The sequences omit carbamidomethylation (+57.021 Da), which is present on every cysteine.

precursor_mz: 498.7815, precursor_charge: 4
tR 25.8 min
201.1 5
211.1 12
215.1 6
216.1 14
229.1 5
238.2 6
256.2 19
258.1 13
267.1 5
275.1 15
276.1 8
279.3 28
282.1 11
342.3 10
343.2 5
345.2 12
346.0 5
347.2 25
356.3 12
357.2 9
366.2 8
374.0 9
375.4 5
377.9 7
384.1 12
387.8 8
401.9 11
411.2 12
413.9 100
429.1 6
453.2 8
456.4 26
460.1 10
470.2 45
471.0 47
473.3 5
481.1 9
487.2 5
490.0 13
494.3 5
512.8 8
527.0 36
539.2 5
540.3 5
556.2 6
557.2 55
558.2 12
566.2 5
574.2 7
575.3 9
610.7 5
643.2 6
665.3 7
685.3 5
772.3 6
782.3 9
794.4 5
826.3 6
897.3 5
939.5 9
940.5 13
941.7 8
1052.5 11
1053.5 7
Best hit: HHVLSHDIIPASKPIAEK
Confidence: 99%
PTMs: none
Elemental formula: C90H146N26O25
Calculated mass: 1991.0952 Da
Explained intensity: 58%
Protein: Uncharacterized HTH-type transcriptional regulator YurK (yurK, O32152)
Location: 101-118
Peak assignments: y(3) (347.2) | y(4) (460.1) | y(5) (557.2) | y(5)++ (279.3) | y(6) (685.3) | y(7) (772.3) | y(9) (940.5) | y(9)++ (471.0) | b(2) (275.1) | b(3) (374.0) | b(4) (487.2) | b(5) (574.2) | b(7) (826.3) | b(7)++ (413.9) | b(8) (939.5) | b(8)++ (470.2) | b(9) (1052.5) | b(9)++ (527.0) | y(5)-H2O (539.2) | b(5)-H2O (556.2) | y(2)-H2O or b(2)-NH3 (258.1) | b(6)++ or b(3)-H2O (356.3) | y(5) M+1 (558.2)

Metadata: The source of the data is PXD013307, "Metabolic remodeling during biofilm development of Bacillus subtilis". organism=Bacillus subtilis subsp. subtilis NCIB 3610 = ATCC 6051 = DSM 10. The sample: strain: NCIB 3610; material: pellicle biofilm cells; time: 32 h. Protease: trypsin. Fragmentation by HCD. Fragment masses are of low resolution, good to about 0.5 m/z.